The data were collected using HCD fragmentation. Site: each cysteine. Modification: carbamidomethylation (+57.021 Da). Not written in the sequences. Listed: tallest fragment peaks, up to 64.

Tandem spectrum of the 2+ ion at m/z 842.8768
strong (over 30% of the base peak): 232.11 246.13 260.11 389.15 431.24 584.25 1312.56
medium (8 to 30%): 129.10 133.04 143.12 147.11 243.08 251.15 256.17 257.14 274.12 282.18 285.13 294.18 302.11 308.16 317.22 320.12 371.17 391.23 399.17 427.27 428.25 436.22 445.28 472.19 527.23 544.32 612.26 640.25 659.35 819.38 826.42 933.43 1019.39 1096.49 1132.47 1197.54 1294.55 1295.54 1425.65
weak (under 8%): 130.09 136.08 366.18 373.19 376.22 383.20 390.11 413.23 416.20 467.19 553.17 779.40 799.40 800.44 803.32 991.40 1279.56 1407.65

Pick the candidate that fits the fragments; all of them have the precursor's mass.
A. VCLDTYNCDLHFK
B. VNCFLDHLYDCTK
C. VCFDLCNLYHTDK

It is A, VCLDTYNCDLHFK.

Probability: 99%
Identified fragments:
ion	m/z
y1-H2O	129.10
y1-NH3	130.09
imm. C(cam)	133.04
imm. Y	136.08
y1	147.11
a2	232.11
internal-CL-CO	246.13
internal-LH	251.15
internal-HF-CO	257.14
b2	260.11
internal-CL	274.12
internal-HF	285.13
y2	294.18
internal-DLH	366.18
b3	373.19
internal-CLD	389.15
internal-NCD	390.11
y3-H2O	413.23
y3	431.24
y4	544.32
internal-YNCD	553.17
y5	659.35
y6	819.38
y7	933.43
y8	1096.49
y9	1197.54
y10-H2O	1294.55
y10-NH3	1295.54
y10	1312.56
y11	1425.65